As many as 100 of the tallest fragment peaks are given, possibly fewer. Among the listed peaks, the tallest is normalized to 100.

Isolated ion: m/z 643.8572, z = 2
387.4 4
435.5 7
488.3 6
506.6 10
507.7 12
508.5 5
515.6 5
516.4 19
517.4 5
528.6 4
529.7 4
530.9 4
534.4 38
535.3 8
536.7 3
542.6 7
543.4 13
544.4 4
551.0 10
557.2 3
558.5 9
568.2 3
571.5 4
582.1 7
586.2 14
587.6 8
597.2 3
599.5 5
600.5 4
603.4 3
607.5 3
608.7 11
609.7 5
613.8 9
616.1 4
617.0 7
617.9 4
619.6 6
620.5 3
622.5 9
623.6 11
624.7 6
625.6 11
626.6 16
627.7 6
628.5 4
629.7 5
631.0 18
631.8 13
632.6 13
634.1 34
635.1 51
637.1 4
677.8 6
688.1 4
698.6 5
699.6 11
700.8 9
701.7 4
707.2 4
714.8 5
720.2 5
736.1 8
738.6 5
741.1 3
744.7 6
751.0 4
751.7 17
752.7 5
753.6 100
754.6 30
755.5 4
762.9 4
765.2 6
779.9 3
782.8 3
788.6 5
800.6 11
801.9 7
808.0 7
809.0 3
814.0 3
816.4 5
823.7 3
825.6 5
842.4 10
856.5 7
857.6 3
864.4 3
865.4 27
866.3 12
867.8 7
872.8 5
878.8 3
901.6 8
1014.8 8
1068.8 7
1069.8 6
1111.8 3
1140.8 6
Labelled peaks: y5 (543.4); y7 +PL (753.6); b5 (534.4); b5-H2O (516.4); y9-H2O^2 or a5 (506.6); precursor-H2O^2 (635.1); b5-H2O 13C (517.4); b5 13C (535.3); y5 13C (544.4); y7 13C (754.6)
Top candidate: VGTYIPLPGVDR
Conf.: strong
Modified residues: none | Formula: C59H95N15O17 | Theoretical neutral mass: 1285.7030 Da | Precursor error: -2.5 ppm | Matched intensity: 31% | Bonds covered: 2 of 11 | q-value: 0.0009 | Precursor neutral mass: 1285.700 Da

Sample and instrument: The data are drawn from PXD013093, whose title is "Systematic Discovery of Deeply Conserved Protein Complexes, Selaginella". The sample was prepared from Selaginella moellendorffii. Recorded for this sample: run type: fraction series; material: green tissue; extract: native protein extract, size exclusion chromatography; fraction: SEC fraction 12. The protein sample was treated with trypsin for digestion. Analysis was carried out on Orbitrap Fusion Lumos. Fragments were measured at unit resolution, so match them within 0.5 m/z.